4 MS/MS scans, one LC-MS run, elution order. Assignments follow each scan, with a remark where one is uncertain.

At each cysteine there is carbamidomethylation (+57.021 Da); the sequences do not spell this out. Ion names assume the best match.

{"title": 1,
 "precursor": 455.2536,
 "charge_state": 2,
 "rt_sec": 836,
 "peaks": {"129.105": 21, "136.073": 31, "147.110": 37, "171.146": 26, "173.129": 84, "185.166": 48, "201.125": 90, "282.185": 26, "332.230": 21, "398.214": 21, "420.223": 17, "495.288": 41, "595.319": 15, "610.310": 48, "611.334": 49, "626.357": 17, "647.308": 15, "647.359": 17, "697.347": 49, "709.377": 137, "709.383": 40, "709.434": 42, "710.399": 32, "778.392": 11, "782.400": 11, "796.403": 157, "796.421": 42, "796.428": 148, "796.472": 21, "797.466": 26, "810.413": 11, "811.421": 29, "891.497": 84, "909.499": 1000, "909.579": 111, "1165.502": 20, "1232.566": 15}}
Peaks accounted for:
immonium Y 136.073
a2 173.129
b2 201.125
b3-18 282.185
y3 332.230
y4 495.288
y5 610.310
y6 709.383
y7 796.421
precursor 909.499
Candidate peptides:
- LSVDYGKK (toss-up, 45%)
- ISVDYGKK (toss-up, 45%)
Mass alone cannot separate the I and L versions.

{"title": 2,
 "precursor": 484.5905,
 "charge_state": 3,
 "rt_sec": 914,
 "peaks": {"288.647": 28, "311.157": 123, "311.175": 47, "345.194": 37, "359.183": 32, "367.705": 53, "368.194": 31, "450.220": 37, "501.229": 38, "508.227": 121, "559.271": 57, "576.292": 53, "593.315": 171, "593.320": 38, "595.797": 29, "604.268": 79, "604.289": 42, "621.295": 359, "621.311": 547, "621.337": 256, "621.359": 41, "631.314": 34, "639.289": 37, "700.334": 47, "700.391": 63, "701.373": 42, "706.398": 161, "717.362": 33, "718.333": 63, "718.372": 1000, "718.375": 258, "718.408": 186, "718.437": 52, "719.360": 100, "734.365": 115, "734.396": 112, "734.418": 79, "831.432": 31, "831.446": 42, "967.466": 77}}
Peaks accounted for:
b6^2 311.157
b7-17^2 359.183
b7^2 367.705
int. PSSTGA 501.229
b5 508.227
a6 593.315
b6-17 604.289
b6 621.311
a7 706.398
b7-17 717.362
y8 718.372
b7 734.396
b8 831.446
Candidate peptides:
- GAHQNIIPSSTGAAK (very likely, 90%)
Molecular formula: C61H102N20O21
Backbone bonds with an ion: 4 of 14
Protein's organism: Opisthorchis viverrini
Order not fixed by the main ion series: G1-N5, S9-K15

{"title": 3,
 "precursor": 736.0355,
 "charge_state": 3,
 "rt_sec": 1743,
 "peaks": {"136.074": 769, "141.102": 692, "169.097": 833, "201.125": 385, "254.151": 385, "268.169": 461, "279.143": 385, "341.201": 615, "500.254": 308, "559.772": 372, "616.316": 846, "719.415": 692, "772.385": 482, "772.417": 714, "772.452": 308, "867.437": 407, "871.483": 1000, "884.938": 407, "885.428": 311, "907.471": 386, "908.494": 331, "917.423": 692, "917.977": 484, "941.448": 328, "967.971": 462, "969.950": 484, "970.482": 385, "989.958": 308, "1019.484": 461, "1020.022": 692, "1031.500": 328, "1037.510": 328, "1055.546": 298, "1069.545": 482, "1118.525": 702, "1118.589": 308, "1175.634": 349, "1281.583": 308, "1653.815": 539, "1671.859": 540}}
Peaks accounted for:
immonium Y 136.074
a2 141.102
b2 169.097
b3 268.169
y10^2 559.772
y5 616.316
y7 772.417
y8 871.483
b10-18 907.471
y17^2 941.448
y9 1031.500
y10 1118.525
y11 1281.583
y15 1653.815
Candidate peptides:
- PAVGIDLGTTYSCVGVFQHGK (near certain, 99%)
Molecular formula: C98H152N26O30S
Backbone bonds with an ion: 10 of 20
Order not fixed by the main ion series: P1-A2, I5-D6, L7-T10, G15-V16, F17-K21

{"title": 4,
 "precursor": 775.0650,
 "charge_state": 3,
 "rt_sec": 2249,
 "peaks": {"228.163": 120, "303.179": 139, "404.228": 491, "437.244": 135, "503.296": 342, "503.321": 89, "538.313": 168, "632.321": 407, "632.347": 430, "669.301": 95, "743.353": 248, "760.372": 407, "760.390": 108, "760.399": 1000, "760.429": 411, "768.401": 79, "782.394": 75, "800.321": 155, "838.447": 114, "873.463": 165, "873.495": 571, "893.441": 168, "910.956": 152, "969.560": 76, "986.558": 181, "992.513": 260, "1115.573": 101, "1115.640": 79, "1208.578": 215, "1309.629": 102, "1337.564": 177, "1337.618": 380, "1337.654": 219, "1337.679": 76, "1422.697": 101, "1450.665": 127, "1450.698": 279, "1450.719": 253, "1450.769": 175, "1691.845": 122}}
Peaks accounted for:
y2 303.179
y3 404.228
y7^2 437.244
y4 503.296
y5 632.347
y6 760.399
b13^2 782.394
y7 873.463
b7 893.441
b15^2 910.956
y8 986.558
b8 992.513
b10 1208.578
a11 1309.629
b11 1337.618
b12 1450.719
b14 1691.845
Candidate peptides:
- VKFYPEEVSEELIQEVTQR (near certain, 99%)
Molecular formula: C104H163N25O35
Backbone bonds with an ion: 10 of 18
Protein's organism: Opisthorchis viverrini
Order not fixed by the main ion series: V1-E7, S9-E10, Q18-R19

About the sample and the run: Sample source (organism): Opisthorchis viverrini. 15k EVs trypsin-shaved for surface peptides; sonicated to release cargo; pellet solubilised in Triton X-100/SDS for membrane proteins; SDS-PAGE in-gel digestion; Zip-Tip desalting; nanoLC C18 3-40% acetonitrile gradient; TripleTOF 6600 positive-mode IDA. Sample details: material: extracellular vesicles pelleting at 15,000 g (microvesicles); extract: EV cargo (luminal) proteins. The digesting enzyme was trypsin. Spectra from TripleTOF 6600.